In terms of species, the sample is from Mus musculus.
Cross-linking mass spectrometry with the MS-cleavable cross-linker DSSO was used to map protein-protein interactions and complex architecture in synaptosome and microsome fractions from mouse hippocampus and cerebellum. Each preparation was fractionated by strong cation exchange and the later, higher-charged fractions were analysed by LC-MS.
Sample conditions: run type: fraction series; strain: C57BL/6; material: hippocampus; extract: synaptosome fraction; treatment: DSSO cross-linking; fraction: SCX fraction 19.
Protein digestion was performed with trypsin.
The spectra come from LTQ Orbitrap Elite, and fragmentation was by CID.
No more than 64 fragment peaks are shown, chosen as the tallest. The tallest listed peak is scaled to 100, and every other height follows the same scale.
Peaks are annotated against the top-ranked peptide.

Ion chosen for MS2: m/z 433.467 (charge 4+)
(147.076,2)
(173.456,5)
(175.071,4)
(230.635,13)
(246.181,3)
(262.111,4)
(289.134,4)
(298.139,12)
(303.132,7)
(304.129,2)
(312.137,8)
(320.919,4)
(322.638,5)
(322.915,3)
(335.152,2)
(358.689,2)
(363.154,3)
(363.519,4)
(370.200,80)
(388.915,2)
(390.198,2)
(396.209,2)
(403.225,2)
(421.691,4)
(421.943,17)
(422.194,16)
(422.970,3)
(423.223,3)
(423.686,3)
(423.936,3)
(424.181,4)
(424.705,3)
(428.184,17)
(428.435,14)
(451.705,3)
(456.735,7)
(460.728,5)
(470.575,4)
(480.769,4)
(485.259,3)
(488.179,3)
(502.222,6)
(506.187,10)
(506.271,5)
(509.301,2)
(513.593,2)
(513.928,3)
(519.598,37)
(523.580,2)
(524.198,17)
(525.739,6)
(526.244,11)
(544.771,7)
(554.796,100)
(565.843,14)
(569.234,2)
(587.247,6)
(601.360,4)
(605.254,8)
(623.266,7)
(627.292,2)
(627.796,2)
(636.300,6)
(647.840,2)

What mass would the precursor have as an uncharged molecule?
(m/z − 1.00728) × 4 = 1729.839 Da.

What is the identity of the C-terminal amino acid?
R = arginine.

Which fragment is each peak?
y3^2+ +ERR 230.635, y7^2+ 456.735, y8^2+ +V 506.271, y9^2+ +P 554.796, y9^3+ 370.200, y10^3+ +V 403.225, y11^2+ +S 647.840, y12^3+ +D 470.575, y13^3+ +F 519.598, b2 +SS 175.071, b5 +FDS 524.198, b6 +V 623.266, b12^2+ 636.300, b3-18 304.129, b5-18 506.187, b6-18 605.254, b12-18^2+ 627.292, a2 147.076, b12-18^2+ M+1 627.796

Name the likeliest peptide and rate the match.
SSFDSVPVSLHDERR (almost certain, 99%)